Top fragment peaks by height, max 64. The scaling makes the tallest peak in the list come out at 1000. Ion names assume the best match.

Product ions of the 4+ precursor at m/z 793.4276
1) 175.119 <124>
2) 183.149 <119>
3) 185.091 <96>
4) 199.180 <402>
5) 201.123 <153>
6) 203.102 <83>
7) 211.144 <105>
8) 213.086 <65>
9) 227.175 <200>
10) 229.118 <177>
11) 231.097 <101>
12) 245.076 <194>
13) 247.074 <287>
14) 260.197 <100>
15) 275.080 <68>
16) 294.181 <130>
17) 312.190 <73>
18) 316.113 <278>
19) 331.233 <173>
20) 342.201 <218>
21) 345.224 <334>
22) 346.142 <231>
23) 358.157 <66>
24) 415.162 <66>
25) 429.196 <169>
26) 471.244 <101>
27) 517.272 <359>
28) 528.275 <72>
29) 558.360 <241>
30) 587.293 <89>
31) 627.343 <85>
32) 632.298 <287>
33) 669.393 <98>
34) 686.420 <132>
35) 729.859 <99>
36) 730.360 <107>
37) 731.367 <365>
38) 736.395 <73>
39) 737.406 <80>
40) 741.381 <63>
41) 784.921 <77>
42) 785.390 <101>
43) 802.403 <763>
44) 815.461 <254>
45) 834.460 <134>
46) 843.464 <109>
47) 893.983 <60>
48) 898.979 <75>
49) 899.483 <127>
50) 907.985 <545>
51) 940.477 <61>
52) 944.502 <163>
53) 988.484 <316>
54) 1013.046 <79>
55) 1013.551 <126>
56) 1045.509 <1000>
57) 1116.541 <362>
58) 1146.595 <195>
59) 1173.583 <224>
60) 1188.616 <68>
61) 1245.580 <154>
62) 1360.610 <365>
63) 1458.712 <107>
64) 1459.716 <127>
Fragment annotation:
  201.123 a2
  229.118 b2
  260.197 y2
  294.181 int. PLT-H2O
  312.190 int. PLT
  331.233 y3
  342.201 int. VEL
  528.275 b5
  558.360 y6
  627.343 b6
  669.393 y7-NH3
  686.420 y7
  736.395 b13++
  815.461 y8
  834.460 b15-H2O++
  843.464 b15++
  898.979 b16-H2O++
  899.483 b16-H2O++ isotope
  907.985 b16++
  944.502 y9
  1013.046 b18++
  1013.551 b18++ isotope
  1146.595 y11
Ranking:
1) VEGNKVELSYRPVITEPLTTEEQGGIALK	0.90
Modifications: none
Molecular formula: C140H232N36O47
Theoretical neutral mass: 3169.6871 Da
Mass error: -1.8 ppm
Intensity explained: 30%
Bonds covered: 13 of 28
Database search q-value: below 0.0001
From protein: Succinate dehydrogenase flavoprotein subunit (sdhA, Q5LXE8)
Location: 564-592
Organism: Ruegeria pomeroyi
Neutral mass: 3169.681 Da
Order taken from the database: V1-E2, G3-K5, E7-V13, I14-T15, P17-L18, G24-I26, L28-K29
Probable co-eluting peptide: MDVISVNC(+57.02)PSTPSTFHLMNAR (3+), giving y1 175.119, b2 247.074, b3 346.142, y6 741.381, y10 1173.583, y13 1458.712

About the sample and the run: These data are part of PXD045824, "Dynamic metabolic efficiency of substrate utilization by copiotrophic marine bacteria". Species in the dataset: Alteromonas macleodii and Ruegeria pomeroyi DSS-3. Proteins were proteolysed with trypsin. MS used: Orbitrap Fusion.